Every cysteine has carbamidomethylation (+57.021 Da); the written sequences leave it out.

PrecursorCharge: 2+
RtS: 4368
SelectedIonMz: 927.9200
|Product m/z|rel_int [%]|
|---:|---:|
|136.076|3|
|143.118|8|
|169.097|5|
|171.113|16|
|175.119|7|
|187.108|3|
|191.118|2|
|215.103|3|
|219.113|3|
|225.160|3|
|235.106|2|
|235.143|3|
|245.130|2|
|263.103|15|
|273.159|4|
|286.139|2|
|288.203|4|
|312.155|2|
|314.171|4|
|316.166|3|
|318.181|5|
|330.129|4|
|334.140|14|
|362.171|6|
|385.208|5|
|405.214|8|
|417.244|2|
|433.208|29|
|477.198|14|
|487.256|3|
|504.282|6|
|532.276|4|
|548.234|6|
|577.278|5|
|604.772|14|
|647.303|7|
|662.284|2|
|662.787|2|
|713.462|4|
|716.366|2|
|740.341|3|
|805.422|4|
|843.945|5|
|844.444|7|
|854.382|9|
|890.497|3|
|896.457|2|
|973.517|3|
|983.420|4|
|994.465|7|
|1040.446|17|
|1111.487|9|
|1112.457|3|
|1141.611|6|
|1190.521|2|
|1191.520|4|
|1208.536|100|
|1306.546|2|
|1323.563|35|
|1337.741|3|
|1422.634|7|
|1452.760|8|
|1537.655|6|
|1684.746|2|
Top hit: VAFDVDPAGENYCELR
Estimated confidence: 99%
Modifications: only the fixed ones
Share of listed intensity explained: 81%
Cleavages seen: 14 of 15
Neutral mass: 1853.825 Da
Order not shown by the fragments: V1-A2
Identified fragments: 1208.536 -> y10, 1323.563 -> y11, 433.208 -> b4, 1040.446 -> y8, 171.113 -> b2, 263.103 -> internal FD, 477.198 -> internal FDVD, 604.772 -> y10²⁺, 334.140 -> internal AFD, 1111.487 -> y9, 854.382 -> y6, 405.214 -> a4, 143.118 -> a2, 1422.634 -> y12, 647.303 -> b6, 175.119 -> y1, 1537.655 -> y13, 504.282 -> a5, 362.171 -> internal FDV, 169.097 -> internal PA, 318.181 -> b3, 577.278 -> y4, 532.276 -> b5, 983.420 -> y7, 288.203 -> y2, 330.129 -> internal DVD, 1191.520 -> y10-NH3, 740.341 -> y5, 215.103 -> internal DV, 187.108 -> internal DV-CO, 219.113 -> internal AF, 136.076 -> imm Y, 191.118 -> internal AF-CO, 1190.521 -> y10-H2O, 662.787 -> y11²⁺ 13C, 662.284 -> y11²⁺, 235.106 -> internal FD-CO, 312.155 -> internal VDP, 417.244 -> y3, 1306.546 -> y11-NH3

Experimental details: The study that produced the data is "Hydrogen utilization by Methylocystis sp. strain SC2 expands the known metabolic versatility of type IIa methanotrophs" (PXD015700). Sample source (organism): Methylocystis hydrogenophila. Sample conditions: strain: SC2; material: cells. Proteolysis: trypsin. The data come from Q Exactive.